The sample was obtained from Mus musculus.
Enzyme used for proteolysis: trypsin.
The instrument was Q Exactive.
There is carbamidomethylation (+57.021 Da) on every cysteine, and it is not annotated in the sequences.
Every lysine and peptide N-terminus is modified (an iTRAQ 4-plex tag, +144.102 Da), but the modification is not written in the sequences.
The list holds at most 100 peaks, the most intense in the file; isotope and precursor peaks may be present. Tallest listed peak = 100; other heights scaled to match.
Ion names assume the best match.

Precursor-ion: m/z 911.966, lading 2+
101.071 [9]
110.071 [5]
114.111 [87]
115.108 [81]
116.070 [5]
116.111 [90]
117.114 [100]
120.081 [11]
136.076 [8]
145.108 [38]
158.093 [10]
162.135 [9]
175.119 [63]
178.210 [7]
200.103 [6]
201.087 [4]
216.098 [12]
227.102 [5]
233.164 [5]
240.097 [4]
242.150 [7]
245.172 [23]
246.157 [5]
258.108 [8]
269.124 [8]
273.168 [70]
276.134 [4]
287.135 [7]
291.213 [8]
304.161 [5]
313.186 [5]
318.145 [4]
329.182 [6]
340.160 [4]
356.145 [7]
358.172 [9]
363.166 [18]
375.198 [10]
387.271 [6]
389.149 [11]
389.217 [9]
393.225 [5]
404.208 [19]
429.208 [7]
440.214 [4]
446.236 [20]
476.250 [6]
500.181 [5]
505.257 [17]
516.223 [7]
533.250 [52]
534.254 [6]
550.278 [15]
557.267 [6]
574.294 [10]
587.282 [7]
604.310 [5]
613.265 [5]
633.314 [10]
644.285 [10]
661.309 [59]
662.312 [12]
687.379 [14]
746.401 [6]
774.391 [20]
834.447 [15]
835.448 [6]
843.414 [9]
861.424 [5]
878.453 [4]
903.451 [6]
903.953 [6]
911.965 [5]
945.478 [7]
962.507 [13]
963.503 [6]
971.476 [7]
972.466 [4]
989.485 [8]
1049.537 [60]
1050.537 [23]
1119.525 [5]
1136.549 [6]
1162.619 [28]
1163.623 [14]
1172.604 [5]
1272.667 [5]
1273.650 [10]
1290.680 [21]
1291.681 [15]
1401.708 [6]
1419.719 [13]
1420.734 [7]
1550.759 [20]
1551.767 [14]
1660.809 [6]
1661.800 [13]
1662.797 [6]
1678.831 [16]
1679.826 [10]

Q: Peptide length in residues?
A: Length: 14 residues.

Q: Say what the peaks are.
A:
y1 +R: 175.12
y2 +E: 304.16
y3 +A: 375.20
y4 +A: 446.24
y5 +Q: 574.29
y6 +L: 687.38
y7 +F: 834.45
y8 +Q: 962.51
y9 +S: 1049.54
y10 +I: 1162.62
y11 +Q: 1290.68
y12 +E: 1419.72
y13 +M: 1550.76
b1 +Q: 273.17
b2 +M: 404.21
b3 +E: 533.25
b4 +Q: 661.31
b5 +I: 774.39
b6 +S: 861.42
b7 +Q: 989.49
b8 +F: 1136.55
y1-NH3: 158.09
y2-NH3: 287.14
y3-NH3: 358.17
y4-NH3: 429.21
y5-NH3: 557.27
y8-NH3: 945.48
y11-H2O: 1272.67
y11-NH3: 1273.65
y12-H2O: 1401.71
b3-NH3: 516.22
b4-NH3: 644.29
b6-H2O: 843.41
b7-H2O: 971.48
b7-NH3: 972.47
b8-NH3: 1119.53
a1: 245.17
a3: 505.26
a4: 633.31
a5: 746.40
p-NH3^2+: 903.45
p^2+: 911.97
internal QA: 200.10
internal AE: 201.09
internal SQ: 216.10
internal EQ-H2O: 240.10
internal QI: 242.15
internal EQ: 258.11
internal QF: 276.13
internal LQA: 313.19
internal QIS: 329.18
internal SQF: 363.17
internal MEQ: 389.15
internal QFL: 389.22
internal ISQF: 476.25
imm. Q: 101.07
imm. F: 120.08
intact tag: 145.11
reporter: 114.11
reporter: 115.11
reporter: 116.11
reporter: 117.11
b3 iso1: 534.25
b4 iso1: 662.31
y7 iso1: 835.45
p-NH3^2+ iso1: 903.95
y8 iso1: 963.50
y9 iso1: 1050.54
y10 iso1: 1163.62
y11 iso1: 1291.68
y12 iso1: 1420.73
y13 iso1: 1551.77

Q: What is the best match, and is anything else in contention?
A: QMEQISQFLQAAER
Match probability: 99%

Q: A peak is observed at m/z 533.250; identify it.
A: Ion: b3. m/z: 533.250. Corresponds to the first 3 residues (QME), charge 1+.

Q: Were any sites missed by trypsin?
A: Missed sites: 0.